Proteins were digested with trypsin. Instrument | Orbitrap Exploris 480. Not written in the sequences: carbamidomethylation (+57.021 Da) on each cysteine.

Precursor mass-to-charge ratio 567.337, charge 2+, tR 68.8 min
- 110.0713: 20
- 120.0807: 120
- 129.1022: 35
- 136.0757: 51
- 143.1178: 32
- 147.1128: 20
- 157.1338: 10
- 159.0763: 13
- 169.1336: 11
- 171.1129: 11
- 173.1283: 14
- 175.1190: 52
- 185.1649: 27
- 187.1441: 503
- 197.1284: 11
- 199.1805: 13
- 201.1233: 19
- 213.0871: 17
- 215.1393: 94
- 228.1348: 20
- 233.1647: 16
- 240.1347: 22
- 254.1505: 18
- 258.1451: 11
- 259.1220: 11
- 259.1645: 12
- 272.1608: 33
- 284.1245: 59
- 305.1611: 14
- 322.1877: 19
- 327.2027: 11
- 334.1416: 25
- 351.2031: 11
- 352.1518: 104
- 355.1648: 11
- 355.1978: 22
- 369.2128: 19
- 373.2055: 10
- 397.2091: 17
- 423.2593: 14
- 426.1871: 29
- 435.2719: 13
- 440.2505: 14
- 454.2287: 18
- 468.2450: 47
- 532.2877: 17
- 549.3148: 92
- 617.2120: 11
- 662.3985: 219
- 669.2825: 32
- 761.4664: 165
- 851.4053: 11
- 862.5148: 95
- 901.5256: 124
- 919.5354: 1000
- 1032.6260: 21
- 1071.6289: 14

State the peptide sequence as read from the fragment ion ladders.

The neutral mass calculated from the precursor m/z 567.337 and charge 2+ is 1132.659 Da.

The y ions, taken from the C-terminus, build up from water plus a proton (19.018):
y1 175.1190: +156.1012 = R
y2 322.1877: +147.0687 = F
y3 435.2719: +113.0842 = L/I
y4 549.3148: +114.0429 = N
y5 662.3985: +113.0837 = L/I
y6 761.4664: +99.0679 = V
y7 862.5148: +101.0484 = T
y8 919.5354: +57.0206 = G
y9 1032.6260: +113.0906 = L/I
From the last y ion up to MH+: 101.04 = T

Start at 1.007 (a proton) and follow the b series from the N-terminus:
b2 215.1393: +214.1320 = possibly L/I + T
b3 272.1608: +57.0215 = G
b4 373.2055: +101.0447 = T

The spectrum is assigned to TLGTVINIFR, calculated mass 1132.660 Da. The mass differences alone cannot distinguish L from I.

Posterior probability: 99%
Fragment matches: 120.08 -> Imm-F, 143.12 -> int(LG-CO), 159.08 -> int(GT), 171.11 -> int(LG), 173.13 -> int(TV-CO), 175.12 -> y1, 187.14 -> a2, 197.13 -> b2-H2O, 201.12 -> int(TV), 215.14 -> b2, 228.13 -> int(IN), 240.13 -> int(GTV-H2O), 254.15 -> b3-H2O, 258.15 -> int(GTV), 272.16 -> b3, 305.16 -> y2-NH3, 322.19 -> y2, 327.20 -> int(VIN), 355.20 -> b4-H2O, 373.21 -> b4, 435.27 -> y3, 532.29 -> y4-NH3, 549.31 -> y4, 662.40 -> y5, 761.47 -> y6, 862.51 -> y7, 901.53 -> y8-H2O, 919.54 -> y8, 1032.63 -> y9